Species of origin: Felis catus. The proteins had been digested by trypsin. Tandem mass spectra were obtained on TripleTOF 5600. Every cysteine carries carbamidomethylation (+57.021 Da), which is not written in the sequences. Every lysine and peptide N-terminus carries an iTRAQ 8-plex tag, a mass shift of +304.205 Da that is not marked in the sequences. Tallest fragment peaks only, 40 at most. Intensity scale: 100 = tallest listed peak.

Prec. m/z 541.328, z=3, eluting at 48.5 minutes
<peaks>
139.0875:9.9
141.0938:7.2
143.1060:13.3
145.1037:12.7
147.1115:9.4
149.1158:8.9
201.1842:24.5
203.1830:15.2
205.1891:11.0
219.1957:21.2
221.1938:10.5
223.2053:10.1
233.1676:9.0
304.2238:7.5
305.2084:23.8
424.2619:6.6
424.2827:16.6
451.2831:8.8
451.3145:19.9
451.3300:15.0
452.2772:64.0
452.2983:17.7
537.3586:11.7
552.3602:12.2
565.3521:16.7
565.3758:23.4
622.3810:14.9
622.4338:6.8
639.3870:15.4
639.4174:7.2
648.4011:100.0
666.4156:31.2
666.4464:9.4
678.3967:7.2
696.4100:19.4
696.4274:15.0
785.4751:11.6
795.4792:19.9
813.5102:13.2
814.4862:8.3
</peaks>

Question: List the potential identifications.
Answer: FLTFLGSTK
ID confidence: 0.99

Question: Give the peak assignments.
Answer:
- 305.2084: tag ion
- 424.2827: a1+
- 451.3145: y1+
- 452.2772: b1+
- 537.3586: a2+
- 552.3602: y2+
- 565.3758: b2+
- 622.3810: y3-NH3+
- 639.3870: y3+
- 648.4011: b3-H2O+
- 666.4156: b3+
- 678.3967: y4-H2O+
- 696.4274: y4+
- 795.4792: b4-H2O+

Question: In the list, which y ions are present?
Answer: y1, y2, y3 and y4.

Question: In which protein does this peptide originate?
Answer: Heparanase (HPSE, A0ABI7XWQ8), residues 71 to 79.

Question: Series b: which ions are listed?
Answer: b1, b2 and b3.